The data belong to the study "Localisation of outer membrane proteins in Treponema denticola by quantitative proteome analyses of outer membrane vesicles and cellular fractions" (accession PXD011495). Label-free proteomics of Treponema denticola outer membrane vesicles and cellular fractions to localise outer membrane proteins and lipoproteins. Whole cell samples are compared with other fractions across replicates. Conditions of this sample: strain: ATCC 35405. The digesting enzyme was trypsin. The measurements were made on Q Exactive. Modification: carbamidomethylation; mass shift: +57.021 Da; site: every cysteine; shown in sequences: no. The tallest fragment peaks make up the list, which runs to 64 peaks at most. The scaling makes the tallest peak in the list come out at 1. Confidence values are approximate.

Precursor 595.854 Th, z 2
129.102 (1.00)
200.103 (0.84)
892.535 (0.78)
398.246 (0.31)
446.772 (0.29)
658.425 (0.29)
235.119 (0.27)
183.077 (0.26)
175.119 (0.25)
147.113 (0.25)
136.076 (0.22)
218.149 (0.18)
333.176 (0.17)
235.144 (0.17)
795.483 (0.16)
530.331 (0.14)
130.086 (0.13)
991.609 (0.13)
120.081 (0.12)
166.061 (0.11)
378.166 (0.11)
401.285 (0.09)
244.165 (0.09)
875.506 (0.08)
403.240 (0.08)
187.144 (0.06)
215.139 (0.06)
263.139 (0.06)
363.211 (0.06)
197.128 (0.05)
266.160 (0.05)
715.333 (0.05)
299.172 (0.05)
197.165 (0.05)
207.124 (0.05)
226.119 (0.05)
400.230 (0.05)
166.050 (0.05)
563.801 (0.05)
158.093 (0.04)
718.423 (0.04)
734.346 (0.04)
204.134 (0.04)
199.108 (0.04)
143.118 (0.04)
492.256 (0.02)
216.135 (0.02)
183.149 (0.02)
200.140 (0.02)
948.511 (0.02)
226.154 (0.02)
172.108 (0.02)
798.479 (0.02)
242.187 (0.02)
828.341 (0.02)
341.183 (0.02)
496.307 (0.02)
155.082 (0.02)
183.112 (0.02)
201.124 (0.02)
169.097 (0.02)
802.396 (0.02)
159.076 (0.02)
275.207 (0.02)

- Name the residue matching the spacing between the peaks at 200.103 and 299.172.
  The gap comes to 99.069. The residue that fits is valine (V), residue mass 99.068.

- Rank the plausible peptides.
  * AQVPHKELLR, confident

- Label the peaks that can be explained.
  y1 +R	175.12
y3 +LL	401.29
y4 +E	530.33
y5 +K	658.43
y6 +H	795.48
y6^2+	398.25
y7 +P	892.54
y7^2+	446.77
y8 +V	991.61
y8^2+	496.31
b2 +AQ	200.10
b3 +V	299.17
y1-NH3	158.09
y7-NH3	875.51
b2-NH3	183.08
a2	172.11
internal-VP	197.13
internal-PH-CO	207.12
internal-PH	235.12
internal-HK	266.16
internal-PHK	363.21
internal-PHKE	492.26
internal-PHKELL	718.42

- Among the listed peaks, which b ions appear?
  b2 and b3.

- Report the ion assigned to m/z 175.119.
  At m/z 175.119 the ion is y1, which denotes the last residue (R), charge 1+.